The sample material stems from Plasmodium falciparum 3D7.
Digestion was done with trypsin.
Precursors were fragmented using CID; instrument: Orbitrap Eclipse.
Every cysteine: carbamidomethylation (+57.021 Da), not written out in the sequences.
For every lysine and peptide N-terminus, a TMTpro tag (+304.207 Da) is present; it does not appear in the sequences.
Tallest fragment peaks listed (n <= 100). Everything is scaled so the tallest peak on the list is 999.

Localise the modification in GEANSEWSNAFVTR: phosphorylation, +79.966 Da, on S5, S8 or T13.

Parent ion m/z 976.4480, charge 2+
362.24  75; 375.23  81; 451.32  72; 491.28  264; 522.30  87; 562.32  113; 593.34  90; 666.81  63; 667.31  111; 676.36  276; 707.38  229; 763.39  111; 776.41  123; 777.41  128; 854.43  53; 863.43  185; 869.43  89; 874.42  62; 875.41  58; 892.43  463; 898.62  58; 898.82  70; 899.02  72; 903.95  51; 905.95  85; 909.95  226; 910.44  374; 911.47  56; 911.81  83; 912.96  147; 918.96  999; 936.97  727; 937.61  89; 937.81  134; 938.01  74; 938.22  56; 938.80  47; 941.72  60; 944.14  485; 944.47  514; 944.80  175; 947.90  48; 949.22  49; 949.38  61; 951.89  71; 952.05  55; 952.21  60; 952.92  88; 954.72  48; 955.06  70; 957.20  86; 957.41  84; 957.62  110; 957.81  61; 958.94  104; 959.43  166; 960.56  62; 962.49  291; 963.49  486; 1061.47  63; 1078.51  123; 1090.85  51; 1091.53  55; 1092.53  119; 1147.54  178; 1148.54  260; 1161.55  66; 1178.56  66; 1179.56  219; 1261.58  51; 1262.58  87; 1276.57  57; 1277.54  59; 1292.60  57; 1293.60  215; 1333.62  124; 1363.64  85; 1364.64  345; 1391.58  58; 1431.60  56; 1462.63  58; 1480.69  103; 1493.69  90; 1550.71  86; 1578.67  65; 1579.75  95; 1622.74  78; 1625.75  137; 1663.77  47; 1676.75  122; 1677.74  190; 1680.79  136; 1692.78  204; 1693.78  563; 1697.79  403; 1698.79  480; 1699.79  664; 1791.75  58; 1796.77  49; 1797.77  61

The modification must be on S8, not on S5, to fit b5 at 763.39, b6 at 892.43 and b7 at 1078.51. The site that agrees with y4 at 522.30, y5 at 593.34 and y6 at 707.38 is S8 and not T13. The modified site is S8, giving GEANSEWS[Phospho]NAFVTR.

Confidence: very strong
Peak identities:
b1: 362.24
y3: 375.23
b2: 491.28
y4: 522.30
b3: 562.32
y5: 593.34
b4: 676.36
y6: 707.38
b5: 763.39
y7-98: 776.41
b6-18: 874.42
b6-17: 875.41
b6: 892.43
y8-98: 962.49
b7: 1078.51
y9-98: 1091.53
b8-98: 1147.54
y10-98: 1178.56
b9-98: 1261.58
y11-98: 1292.60
y12-98: 1363.64